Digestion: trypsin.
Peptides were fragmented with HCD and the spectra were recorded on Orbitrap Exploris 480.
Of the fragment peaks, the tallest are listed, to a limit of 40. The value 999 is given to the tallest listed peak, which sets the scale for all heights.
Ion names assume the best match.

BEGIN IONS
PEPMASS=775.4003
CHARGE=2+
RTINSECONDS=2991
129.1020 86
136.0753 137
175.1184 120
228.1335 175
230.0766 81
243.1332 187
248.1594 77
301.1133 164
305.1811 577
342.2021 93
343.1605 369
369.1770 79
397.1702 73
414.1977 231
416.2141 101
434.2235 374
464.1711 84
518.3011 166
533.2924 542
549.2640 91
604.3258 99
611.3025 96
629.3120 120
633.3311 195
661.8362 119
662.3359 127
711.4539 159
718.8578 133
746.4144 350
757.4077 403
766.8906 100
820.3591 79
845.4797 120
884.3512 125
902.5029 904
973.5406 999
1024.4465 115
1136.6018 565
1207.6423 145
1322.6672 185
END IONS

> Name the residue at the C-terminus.
Arginine, symbol R.

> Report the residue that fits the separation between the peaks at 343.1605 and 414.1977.
Taking the difference yields 71.0372, in agreement with alanine (A), residue mass 71.0371.

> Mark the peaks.
y1+ +R: 175.1184
y4+ +QSK: 518.3011
y5+ +D: 633.3311
y6+ +I: 746.4144
y7+ +V: 845.4797
y8+ +G: 902.5029
y9+ +A: 973.5406
y10+ +Y: 1136.6018
y11+ +A: 1207.6423
y11++: 604.3258
y12+ +D: 1322.6672
y12++: 661.8362
y13++ +N: 718.8578
b2+ +LN: 228.1335
b3+ +D: 343.1605
b4+ +A: 414.1977
b4-NH3+: 397.1702
precursor-NH3++: 766.8906
int. ND: 230.0766
int. NDA: 301.1133
Imm-Y: 136.0753
y12++ 13C: 662.3359

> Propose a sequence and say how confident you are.
LNDAYAGVIDQSKR (near certain, 99%)

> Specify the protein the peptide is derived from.
DUF4960 domain-containing protein (DWX27_14150, A0A412P7B2, Bacteroides intestinalis), residues 129 to 142 (other genes whose proteins hold it: 1).